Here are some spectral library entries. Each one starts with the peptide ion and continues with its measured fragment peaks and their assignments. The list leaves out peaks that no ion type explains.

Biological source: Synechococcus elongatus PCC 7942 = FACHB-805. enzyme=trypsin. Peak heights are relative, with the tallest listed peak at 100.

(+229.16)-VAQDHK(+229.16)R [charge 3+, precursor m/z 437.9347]
	(110.072, 27.3) [immonium H]
	(112.087, 4.4) [immonium R-NH3]
	(175.119, 34.5) [y1+]
	(230.170, 100.0) [whole tag]
	(266.692, 3.7) [y2++]
	(301.244, 9.0) [a1+]
	(326.708, 6.7) [y3-NH3++]
	(329.239, 13.3) [b1+]
	(335.222, 68.4) [y3++]
	(400.276, 9.9) [b2+]
	(432.260, 10.1) [precursor-NH3+++]
	(483.770, 4.1) [y6-NH3++]
	(492.284, 7.4) [y6++]
	(515.349, 4.2) [y2-NH3+]
	(528.334, 10.1) [b3+]
	(643.361, 43.5) [b4+]
ID confidence: 0.99

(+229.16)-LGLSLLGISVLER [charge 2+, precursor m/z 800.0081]
	(112.087, 5.9) [immonium R-NH3]
	(158.093, 9.0) [y1-NH3+]
	(175.119, 58.4) [y1+]
	(230.170, 100.0) [whole tag]
	(240.135, 5.8) [internal-GLS-H2O]
	(258.145, 4.9) [internal-GLS]
	(287.135, 4.7) [y2-NH3+]
	(315.260, 19.4) [a1+]
	(343.255, 23.1) [b1+]
	(371.229, 4.5) [internal-GLSL]
	(400.220, 5.1) [y3-NH3+]
	(400.276, 18.4) [b2+]
	(417.245, 3.9) [y3+]
	(485.365, 7.8) [a3+]
	(513.361, 12.0) [b3+]
	(600.392, 17.2) [b4+]
	(603.346, 4.8) [y5+]
	(685.482, 4.6) [a5+]
	(713.477, 18.1) [b5+]
	(773.453, 7.8) [y7+]
	(826.560, 10.9) [b6+]
	(883.582, 21.9) [b7+]
	(886.536, 5.4) [y8+]
	(996.668, 4.0) [b8+]
	(1065.688, 3.8) [b9-H2O+]
	(1083.698, 4.3) [b9+]
	(1086.652, 8.2) [y10+]
	(1256.759, 10.6) [y12+]
ID confidence: 0.99